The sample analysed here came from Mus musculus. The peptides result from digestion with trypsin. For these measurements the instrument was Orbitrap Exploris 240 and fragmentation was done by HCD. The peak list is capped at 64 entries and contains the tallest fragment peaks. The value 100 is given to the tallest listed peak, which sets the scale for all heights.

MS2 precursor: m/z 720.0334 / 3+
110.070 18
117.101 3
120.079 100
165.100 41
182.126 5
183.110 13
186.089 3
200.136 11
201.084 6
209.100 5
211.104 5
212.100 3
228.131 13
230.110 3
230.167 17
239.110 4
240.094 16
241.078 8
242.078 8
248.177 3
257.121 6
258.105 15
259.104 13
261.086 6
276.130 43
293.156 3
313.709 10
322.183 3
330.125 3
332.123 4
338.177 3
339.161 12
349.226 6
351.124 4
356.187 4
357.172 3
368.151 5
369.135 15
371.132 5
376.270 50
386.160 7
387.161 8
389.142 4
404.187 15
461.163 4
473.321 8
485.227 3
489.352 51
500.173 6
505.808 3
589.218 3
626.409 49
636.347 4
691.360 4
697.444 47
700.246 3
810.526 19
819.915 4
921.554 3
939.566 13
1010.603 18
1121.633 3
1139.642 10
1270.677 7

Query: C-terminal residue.
Lysine, symbol K.

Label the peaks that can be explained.
y1 +K(+229.16)	376.270
y2 +L	489.352
y3 +H	626.409
y3++	313.709
y4 +A	697.444
y4++	349.226
y5 +I	810.526
y6 +E	939.566
y7 +A	1010.603
y7++	505.808
y8 +E	1139.642
y9 +M	1270.677
b2 +FQ	276.130
b3 +Q	404.187
y6-H2O	921.554
y8-H2O	1121.633
y10-NH3++	691.360
y12-NH3++	819.915
b2-NH3	259.104
b3-NH3	387.161
int(QV-CO)	200.136
int(EA)	201.084
int(AH)	209.100
int(QV)	228.131
int(QE-CO)	230.110
int(QE-H2O)	240.094
int(QQ)	257.121
int(QE)	258.105
int(ME)	261.086
int(IAH)	322.183
int(EAE)	330.125
int(MEA)	332.123
int(VQE-H2O)	339.161
int(QQV)	356.187
int(VQE)	357.172
int(QEQ-H2O)	368.151
int(EQM-H2O)	371.132
int(QEQ)	386.160
int(EQM)	389.142
int(MEAE)	461.163
int(QVQE)	485.227
imm(H)	110.070
imm(F)	120.079
intact tag	230.167

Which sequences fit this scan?
FQQVQEQMEAEIAHLK(+229.16) [firm]

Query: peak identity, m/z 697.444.
m/z 697.444 is identified as y4, representing the last 4 residues (AHLK), charge 1+.

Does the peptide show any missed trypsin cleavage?
No missed cleavages.

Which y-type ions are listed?
y1, y2, y3, y4, y5, y6, y7, y8 and y9.

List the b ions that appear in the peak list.
b2 and b3.